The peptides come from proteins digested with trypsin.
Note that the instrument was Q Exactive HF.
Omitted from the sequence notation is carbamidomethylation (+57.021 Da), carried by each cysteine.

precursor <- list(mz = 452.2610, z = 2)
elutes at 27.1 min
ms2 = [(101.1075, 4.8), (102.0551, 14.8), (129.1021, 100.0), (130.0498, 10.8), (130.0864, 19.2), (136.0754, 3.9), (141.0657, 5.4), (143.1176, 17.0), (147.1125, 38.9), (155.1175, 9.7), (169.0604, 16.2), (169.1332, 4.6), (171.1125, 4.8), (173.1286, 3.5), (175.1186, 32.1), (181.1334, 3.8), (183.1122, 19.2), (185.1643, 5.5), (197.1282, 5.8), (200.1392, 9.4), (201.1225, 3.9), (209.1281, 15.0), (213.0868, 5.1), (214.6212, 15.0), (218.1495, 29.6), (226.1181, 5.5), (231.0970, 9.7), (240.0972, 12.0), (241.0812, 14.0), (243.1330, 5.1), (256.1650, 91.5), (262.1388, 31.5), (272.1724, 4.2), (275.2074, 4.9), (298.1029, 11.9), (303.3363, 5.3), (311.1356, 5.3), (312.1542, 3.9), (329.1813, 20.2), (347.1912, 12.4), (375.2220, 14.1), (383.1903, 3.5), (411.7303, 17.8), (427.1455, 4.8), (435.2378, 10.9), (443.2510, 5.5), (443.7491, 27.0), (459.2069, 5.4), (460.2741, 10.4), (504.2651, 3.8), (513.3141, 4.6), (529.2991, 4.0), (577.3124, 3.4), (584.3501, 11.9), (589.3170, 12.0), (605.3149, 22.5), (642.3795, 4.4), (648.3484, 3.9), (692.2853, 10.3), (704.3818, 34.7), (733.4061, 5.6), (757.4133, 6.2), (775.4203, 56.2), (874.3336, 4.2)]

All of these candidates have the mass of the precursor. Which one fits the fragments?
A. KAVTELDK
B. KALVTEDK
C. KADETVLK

A, that is, KAVTELDK. b and y ion matches: 11 for A, 7 for B and 5 for C.

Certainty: 99%
Identified fragments: y(1) +K at 147.11 | y(2) +D at 262.14 | y(3) +L at 375.22 | y(4) +E at 504.27 | y(5) +T at 605.31 | y(6) +V at 704.38 | y(7) +A at 775.42 | b(2) +KA at 200.14 | b(5) +VTE at 529.30 | b(6) +L at 642.38 | b(7) +D at 757.41 | y(1)-H2O at 129.10 | y(1)-NH3 at 130.09 | b(2)-NH3 at 183.11 | a(1) at 101.11 | prec-H2O++ at 443.25 | prec-NH3++ at 443.75 | int(TELD) at 459.21 | Imm-E at 102.06